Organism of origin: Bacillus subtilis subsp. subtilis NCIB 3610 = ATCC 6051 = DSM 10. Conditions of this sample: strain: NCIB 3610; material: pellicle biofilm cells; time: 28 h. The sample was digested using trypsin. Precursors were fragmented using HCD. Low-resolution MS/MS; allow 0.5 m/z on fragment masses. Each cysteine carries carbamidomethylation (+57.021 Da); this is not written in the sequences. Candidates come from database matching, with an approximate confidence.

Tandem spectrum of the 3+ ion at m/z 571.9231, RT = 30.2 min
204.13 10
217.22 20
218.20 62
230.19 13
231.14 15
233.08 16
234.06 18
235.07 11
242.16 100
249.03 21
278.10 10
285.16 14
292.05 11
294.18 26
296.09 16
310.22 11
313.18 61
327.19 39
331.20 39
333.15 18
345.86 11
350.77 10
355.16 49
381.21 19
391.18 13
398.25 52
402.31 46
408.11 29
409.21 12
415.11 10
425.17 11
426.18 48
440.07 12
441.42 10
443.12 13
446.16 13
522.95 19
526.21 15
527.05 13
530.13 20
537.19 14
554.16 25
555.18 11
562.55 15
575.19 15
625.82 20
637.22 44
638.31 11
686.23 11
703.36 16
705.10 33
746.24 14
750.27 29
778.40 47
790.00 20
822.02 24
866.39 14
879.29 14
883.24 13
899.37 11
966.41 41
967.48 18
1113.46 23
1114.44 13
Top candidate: ASM[+15.9949]GTHFSELNDNFK, 99%
Elemental formula: C73H108N20O26S
Calculated mass: 1712.7464 Da
Error: +0.6 ppm
Matched intensity: 29%
Bond coverage: 11 of 14
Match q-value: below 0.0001
Protein: N-acetyl-gamma-glutamyl-phosphate reductase (argC, P23715)
Residues: 187-201
Taxon: Bacillus subtilis
Stretches of unproven order: G4-T5, N11-D12, F14-K15
Peak assignments: 278.10: a3; 294.18: y2; 391.18: y3-NH3; 408.11: y3; 440.07: y7^2+; 530.13: b10-H2O^2+; 625.82: y10^2+; 637.22: y5; 638.31: y5 isotope; 705.10: y12^2+; 750.27: y6; 778.40: y13^2+; 822.02: y14^2+; 879.29: y7; 966.41: y8; 967.48: y8 isotope; 1113.46: y9; 1114.44: y9 isotope